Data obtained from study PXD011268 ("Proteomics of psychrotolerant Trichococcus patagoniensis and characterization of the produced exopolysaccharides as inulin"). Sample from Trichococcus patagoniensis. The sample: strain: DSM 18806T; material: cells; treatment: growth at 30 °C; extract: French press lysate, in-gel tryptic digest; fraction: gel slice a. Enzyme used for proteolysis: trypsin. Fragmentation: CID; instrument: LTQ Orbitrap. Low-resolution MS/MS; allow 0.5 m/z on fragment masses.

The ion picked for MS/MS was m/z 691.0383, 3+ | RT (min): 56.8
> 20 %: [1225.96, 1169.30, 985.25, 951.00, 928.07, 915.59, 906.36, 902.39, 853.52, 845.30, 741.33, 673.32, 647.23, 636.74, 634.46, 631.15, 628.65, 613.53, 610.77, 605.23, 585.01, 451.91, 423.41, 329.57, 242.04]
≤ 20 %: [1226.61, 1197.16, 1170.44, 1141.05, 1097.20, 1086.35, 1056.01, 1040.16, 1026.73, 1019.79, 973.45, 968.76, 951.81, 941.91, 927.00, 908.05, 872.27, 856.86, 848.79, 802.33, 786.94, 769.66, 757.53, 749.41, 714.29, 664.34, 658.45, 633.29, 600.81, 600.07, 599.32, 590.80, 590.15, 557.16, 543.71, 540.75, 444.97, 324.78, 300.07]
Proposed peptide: GLAPFAEWLLAGPTGGSVEAK - 0.99
Molecular formula: C96H147N23O28; Error: +7.0 ppm; Intensity explained: 42%; From protein: S1 motif domain-containing protein (C8U37_10567, A0A2T5IMY0); Organism: Trichococcus patagoniensis; Order taken from the database: G1-L2, P4-A6, E7-W8, P13-T14, G16-K21
Identified fragments: 590.15: y6, 647.23: y7, 845.30: y9, 423.41: y9^2, 902.39: y10, 451.91: y10^2, 973.45: y11, 1086.35: y12, 543.71: y12^2, 600.81: y13^2, 915.59: y18^2, 951.00: y19^2, 242.04: b3, 557.16: b6, 872.27: b8, 585.01: b11^2, 1226.61: b12, 613.53: b12^2, 741.33: b15^2, 941.91: y19-H2O^2, 540.75: b10-H2O^2